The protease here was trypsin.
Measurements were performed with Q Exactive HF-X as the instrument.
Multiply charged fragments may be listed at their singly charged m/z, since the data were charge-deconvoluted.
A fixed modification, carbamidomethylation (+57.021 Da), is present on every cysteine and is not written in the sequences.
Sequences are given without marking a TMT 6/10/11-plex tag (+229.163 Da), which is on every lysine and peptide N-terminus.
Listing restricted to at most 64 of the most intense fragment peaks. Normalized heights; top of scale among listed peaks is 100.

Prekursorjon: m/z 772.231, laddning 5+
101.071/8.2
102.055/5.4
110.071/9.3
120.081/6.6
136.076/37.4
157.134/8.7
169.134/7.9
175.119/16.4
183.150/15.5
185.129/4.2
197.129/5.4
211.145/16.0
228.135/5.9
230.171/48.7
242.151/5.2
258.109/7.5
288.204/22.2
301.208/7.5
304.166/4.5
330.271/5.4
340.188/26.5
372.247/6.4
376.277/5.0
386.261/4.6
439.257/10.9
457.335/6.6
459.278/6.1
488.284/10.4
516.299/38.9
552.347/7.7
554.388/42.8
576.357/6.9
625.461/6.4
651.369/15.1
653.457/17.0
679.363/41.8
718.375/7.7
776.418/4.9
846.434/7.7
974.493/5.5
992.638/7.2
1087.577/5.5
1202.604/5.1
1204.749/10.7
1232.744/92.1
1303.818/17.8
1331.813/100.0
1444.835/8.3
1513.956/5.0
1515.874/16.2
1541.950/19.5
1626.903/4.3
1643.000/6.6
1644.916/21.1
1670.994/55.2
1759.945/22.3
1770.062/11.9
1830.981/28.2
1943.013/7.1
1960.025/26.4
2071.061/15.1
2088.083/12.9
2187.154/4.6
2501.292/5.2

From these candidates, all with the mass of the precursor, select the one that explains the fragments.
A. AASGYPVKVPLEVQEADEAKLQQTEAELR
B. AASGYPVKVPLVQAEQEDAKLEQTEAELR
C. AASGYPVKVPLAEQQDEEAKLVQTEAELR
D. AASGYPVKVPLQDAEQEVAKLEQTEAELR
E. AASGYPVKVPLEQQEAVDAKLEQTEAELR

A, i.e. AASGYPVKVPLEVQEADEAKLQQTEAELR. b and y ions matched in the spectrum: 26 for A, 14 for B, 14 for C, 14 for D and 16 for E.

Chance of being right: 0.99
Peak annotations: immonium Q at 101.07, immonium E at 102.06, immonium Y at 136.08, int(PV-CO) at 169.13, y1 at 175.12, int(PL-CO) at 183.15, int(PV) at 197.13, int(PL) at 211.15, int(VQ) at 228.14, cleaved tag at 230.17, int(LQ) at 242.15, int(QE) at 258.11, y2 at 288.20, b1 at 301.21, int(PLE) at 340.19, b2 at 372.25, int(VPLE) at 439.26, int(VK) at 457.34, b3 at 459.28, y4 at 488.28, b4 at 516.30, int(PVK) at 554.39, a5 at 651.37, int(PVKV) at 653.46, b5 at 679.36, y6 at 718.38, b6 at 776.42, y7 at 846.43, y8 at 974.49, y9 at 1087.58, a8 at 1204.75, b8 at 1232.74, a9 at 1303.82, b9 at 1331.81, y10 at 1444.84, a11 at 1513.96, y11 at 1515.87, b11 at 1541.95, y12-H2O at 1626.90, a12 at 1643.00, y12 at 1644.92, b12 at 1670.99, y13 at 1759.95, b13 at 1770.06, y14 at 1830.98, y15-NH3 at 1943.01, y15 at 1960.03, y16-NH3 at 2071.06, y16 at 2088.08, y17 at 2187.15